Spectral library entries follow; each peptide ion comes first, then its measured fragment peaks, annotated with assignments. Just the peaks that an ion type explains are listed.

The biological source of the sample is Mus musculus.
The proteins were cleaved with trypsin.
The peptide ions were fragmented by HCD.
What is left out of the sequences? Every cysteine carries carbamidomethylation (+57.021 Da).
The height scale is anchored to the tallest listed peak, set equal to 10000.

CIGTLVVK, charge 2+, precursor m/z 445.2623
{129.102, 892} = y1-H2O
{130.086, 879} = y1-NH3
{133.043, 2344} = a1
{147.113, 1725} = y1
{213.159, 168} = internal-LV
{228.170, 228} = y2-H2O
{246.127, 10000} = a2
{246.181, 1866} = y2
{254.150, 1769} = internal-IGT-H2O
{272.160, 1174} = internal-IGT
{274.122, 513} = b2
{331.143, 192} = b3
{345.249, 710} = y3
{371.228, 1899} = internal-GTLV
{414.180, 246} = b4-H2O
{432.191, 187} = b4
{436.256, 331} = parent-H2O^2+
{458.333, 386} = y4
{527.264, 397} = b5-H2O
{559.381, 339} = y5
{598.392, 390} = y6-H2O
{616.402, 5513} = y6
{626.332, 285} = b6-H2O
{729.486, 804} = y7
Estimated confidence: very strong